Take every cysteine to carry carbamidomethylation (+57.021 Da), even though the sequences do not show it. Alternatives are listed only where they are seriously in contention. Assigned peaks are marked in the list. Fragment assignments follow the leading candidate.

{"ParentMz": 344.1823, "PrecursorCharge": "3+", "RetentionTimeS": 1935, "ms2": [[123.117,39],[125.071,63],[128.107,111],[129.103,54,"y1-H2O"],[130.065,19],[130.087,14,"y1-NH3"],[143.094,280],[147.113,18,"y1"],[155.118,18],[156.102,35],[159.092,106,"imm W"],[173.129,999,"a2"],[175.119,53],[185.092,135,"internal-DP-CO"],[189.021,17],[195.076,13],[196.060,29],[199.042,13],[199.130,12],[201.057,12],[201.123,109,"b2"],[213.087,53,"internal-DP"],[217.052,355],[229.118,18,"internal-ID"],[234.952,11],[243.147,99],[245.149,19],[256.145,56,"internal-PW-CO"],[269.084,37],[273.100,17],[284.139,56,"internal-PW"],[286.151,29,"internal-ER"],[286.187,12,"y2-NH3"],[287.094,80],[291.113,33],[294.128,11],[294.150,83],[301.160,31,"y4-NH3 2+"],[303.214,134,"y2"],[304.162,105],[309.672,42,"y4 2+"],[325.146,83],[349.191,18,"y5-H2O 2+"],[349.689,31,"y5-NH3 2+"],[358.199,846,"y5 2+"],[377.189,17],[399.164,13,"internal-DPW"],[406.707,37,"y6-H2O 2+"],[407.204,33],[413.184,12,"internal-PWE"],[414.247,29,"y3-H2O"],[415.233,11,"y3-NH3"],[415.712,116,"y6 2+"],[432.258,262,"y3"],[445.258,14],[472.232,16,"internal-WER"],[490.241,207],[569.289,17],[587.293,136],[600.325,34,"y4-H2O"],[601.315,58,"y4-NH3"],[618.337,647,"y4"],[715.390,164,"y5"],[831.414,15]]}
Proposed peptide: SIDPWERK [99%]
Modified residues: none
Elemental formula: C46H71N13O14
Monoisotopic mass: 1029.5243 Da
Error: +0.7 ppm
Explained intensity: 67%
Source protein: Dual specificity protein kinase TTK (TTK, P33981)
Protein's organism: Homo sapiens
Neutral mass: 1029.525 Da
Stretches of unproven order: S1-I2

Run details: In terms of species, the sample is from Homo sapiens. Enzymatic digestion was performed using trypsin. These are HCD spectra.